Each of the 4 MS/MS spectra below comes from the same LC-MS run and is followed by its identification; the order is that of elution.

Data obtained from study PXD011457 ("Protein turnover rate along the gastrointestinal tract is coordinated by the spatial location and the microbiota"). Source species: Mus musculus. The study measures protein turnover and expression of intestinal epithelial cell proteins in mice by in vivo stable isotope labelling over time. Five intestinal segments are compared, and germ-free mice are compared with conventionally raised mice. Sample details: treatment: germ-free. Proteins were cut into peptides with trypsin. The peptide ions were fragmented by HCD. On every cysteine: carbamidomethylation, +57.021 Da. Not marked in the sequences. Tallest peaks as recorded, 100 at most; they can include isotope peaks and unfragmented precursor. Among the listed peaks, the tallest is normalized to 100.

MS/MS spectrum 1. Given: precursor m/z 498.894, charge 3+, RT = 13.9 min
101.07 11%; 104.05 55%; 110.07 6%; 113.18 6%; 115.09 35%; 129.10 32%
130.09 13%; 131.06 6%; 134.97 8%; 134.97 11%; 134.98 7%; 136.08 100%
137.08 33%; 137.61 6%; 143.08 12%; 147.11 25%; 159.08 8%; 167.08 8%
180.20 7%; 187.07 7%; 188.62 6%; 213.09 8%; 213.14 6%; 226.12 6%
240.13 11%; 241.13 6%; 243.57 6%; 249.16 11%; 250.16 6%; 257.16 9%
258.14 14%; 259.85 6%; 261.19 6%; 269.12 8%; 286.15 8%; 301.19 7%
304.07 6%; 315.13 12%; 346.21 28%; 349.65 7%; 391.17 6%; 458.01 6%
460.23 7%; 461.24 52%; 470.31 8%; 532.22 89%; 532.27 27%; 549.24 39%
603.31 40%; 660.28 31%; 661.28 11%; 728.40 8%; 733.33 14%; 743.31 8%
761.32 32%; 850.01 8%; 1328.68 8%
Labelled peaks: 101.07 is imm. Q, 104.05 is imm. M, 115.09 is AA-CO internal, 129.10 is y1-H2O, 130.09 is y1-NH3, 143.08 is AA internal, 147.11 is y1, 159.08 is AN(deam)-CO internal, 187.07 is AN(deam) internal, 257.16 is y2-H2O, 258.14 is y2-NH3, 269.12 is b2-NH3, 286.15 is b2, 315.13 is N(deam)AQ internal, 346.21 is y3, 461.24 is y4, 532.22 is b4, 532.27 is y5, 603.31 is y6, 660.28 is b5, 661.28 is b5 isotope, 733.33 is a6, 743.31 is b6-H2O, 761.32 is b6
Peptide candidates:
- REMDQTMAAN(deam)AQK - 0.99
Chemical formula: C58H99N19O23S2; Share of listed intensity explained: 60%; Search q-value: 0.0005; Protein's organism: Mus musculus

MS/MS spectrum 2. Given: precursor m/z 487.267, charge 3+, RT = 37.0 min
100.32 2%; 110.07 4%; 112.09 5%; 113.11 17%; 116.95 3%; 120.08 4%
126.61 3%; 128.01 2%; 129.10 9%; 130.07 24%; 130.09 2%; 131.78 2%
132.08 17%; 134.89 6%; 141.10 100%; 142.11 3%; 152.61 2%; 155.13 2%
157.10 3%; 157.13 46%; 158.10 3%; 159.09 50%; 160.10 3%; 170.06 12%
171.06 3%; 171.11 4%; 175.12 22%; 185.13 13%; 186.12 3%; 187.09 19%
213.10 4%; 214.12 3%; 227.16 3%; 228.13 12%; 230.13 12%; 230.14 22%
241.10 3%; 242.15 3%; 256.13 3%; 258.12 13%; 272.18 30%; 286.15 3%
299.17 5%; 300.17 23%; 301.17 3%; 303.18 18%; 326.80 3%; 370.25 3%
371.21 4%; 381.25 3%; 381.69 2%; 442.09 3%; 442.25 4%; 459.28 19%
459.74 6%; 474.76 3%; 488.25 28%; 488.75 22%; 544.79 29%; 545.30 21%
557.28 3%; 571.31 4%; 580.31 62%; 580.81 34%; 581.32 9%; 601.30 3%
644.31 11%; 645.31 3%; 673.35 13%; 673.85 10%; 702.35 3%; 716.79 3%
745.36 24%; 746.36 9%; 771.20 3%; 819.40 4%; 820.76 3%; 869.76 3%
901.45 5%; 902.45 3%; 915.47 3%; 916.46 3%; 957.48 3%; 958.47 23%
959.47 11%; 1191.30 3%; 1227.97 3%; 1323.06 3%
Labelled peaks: 112.09 is imm. R-NH3, 129.10 is GV-CO internal, 157.10 is GV internal, 157.13 is AL-CO internal, 159.09 is imm. W, 160.10 is imm. W isotope, 171.11 is LG internal, 175.12 is y1, 185.13 is AL internal, 214.12 is GGV internal, 228.13 is LGG internal, 230.13 is WA-CO internal, 230.14 is y3++, 242.15 is ALG internal, 258.12 is WA internal, 272.18 is a2, 286.15 is y2-NH3, 299.17 is ALGG internal, 300.17 is b2, 301.17 is b2 isotope, 303.18 is y2, 371.21 is b3, 381.69 is y6++, 442.25 is y3-NH3, 459.28 is y3, 459.74 is y8++, 544.79 is y10++, 545.30 is y10++ isotope, 557.28 is y4-NH3, 571.31 is y11-H2O++, 580.31 is y11++, 580.81 is y11++ isotope, 581.32 is y11++ 2nd isotope, 644.31 is y5-NH3, 673.35 is y12++, 673.85 is y12++ isotope, 745.36 is y6-NH3, 746.36 is y6-NH3 isotope, 901.45 is y8-NH3, 902.45 is y8-NH3 isotope, 957.48 is y9-H2O, 958.47 is y9-NH3, 959.47 is y9-NH3 isotope
Peptide candidates:
- IWALGGVTSDRQR at M+1 - 0.99
Chemical formula: C63H103N21O19; Share of listed intensity explained: 64%; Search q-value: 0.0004; Protein's organism: Mus musculus

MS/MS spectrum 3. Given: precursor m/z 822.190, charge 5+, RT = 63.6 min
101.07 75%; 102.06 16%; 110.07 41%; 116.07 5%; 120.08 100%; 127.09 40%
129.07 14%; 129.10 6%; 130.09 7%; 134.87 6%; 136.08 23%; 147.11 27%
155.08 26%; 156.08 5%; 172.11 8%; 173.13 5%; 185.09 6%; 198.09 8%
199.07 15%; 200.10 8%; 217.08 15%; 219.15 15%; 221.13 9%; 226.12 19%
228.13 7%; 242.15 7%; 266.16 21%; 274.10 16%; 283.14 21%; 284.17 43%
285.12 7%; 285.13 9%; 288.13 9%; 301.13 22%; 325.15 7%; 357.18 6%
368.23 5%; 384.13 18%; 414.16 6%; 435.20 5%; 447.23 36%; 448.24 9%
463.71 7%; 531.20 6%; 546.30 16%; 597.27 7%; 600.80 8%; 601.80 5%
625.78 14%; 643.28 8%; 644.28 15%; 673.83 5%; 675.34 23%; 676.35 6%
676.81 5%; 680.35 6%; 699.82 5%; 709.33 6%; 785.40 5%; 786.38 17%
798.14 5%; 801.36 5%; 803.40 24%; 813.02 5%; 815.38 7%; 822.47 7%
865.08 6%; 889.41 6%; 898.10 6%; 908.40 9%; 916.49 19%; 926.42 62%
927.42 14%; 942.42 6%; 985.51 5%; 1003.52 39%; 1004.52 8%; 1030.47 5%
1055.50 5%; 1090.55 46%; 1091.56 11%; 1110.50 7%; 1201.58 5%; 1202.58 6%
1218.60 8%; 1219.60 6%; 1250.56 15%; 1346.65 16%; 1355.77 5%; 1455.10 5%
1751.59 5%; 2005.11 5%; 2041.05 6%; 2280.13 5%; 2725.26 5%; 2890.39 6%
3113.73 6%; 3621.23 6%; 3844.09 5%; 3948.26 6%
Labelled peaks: 101.07 is imm. Q, 102.06 is imm. E, 110.07 is imm. H, 120.08 is imm. F, 127.09 is a2, 129.07 is GA internal, 129.10 is y1-H2O, 130.09 is y1-NH3, 136.08 is imm. Y, 147.11 is y1, 155.08 is b2, 172.11 is AQ-CO internal, 185.09 is PS internal, 199.07 is SE-H2O internal, 200.10 is AQ internal, 217.08 is SE internal, 226.12 is PQ internal, 228.13 is VQ internal, 242.15 is QL internal, 266.16 is y2-H2O, 274.10 is SEG internal, 283.14 is b3, 284.17 is y2, 285.13 is FH internal, 301.13 is YH internal, 357.18 is QEV internal, 384.13 is HMD internal, 447.23 is y3, 448.24 is y3 isotope, 463.71 is b8++, 531.20 is FHMD internal, 546.30 is y4, 600.80 is y10-H2O++, 625.78 is b12-H2O++, 673.83 is y12++, 675.34 is y5, 676.35 is y5 isotope, 680.35 is b6, 699.82 is b13-NH3++, 785.40 is y6-H2O, 786.38 is y6-NH3, 803.40 is y6, 889.41 is y17++, 908.40 is b8-H2O, 916.49 is y7, 926.42 is b8, 927.42 is b8 isotope, 985.51 is y8-H2O, 1003.52 is y8, 1004.52 is y8 isotope, 1090.55 is y9, 1091.56 is y9 isotope, 1110.50 is b10, 1201.58 is y10-NH3, 1202.58 is y10-NH3 isotope, 1218.60 is y10, 1219.60 is y10 isotope, 1250.56 is b12-H2O, 1346.65 is y12
Peptide candidates:
- GPQLFHMDPSGTFVQCDARAIGSASEGAQSSLQEVYHK at M+1 - 0.90
Chemical formula: C176H269N51O59S2; Share of listed intensity explained: 81%; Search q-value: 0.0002; Protein's organism: Mus musculus

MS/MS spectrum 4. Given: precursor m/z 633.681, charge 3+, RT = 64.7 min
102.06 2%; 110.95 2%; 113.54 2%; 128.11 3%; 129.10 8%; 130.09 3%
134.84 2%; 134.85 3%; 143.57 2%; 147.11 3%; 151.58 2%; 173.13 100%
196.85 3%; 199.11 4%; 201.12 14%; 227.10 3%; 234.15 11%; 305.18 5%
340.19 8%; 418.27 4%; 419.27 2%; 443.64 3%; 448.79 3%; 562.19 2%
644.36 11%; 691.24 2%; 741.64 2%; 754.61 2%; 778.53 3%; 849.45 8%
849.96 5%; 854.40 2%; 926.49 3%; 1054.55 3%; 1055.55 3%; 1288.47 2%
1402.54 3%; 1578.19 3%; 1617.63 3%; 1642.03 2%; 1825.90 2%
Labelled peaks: 102.06 is imm. E, 129.10 is y1-H2O, 130.09 is y1-NH3, 147.11 is y1, 173.13 is a2, 199.11 is PE-CO internal, 201.12 is b2, 227.10 is PE internal, 234.15 is y2, 305.18 is y3, 340.19 is PEL internal, 418.27 is y4, 419.27 is y4 isotope, 644.36 is y6, 849.45 is y15++, 849.96 is y15++ isotope
Peptide candidates:
- SLDDALRLIEQPELASK at M+1 - 0.90
Chemical formula: C82H140N22O29; Share of listed intensity explained: 75%; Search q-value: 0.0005; Protein's organism: Mus musculus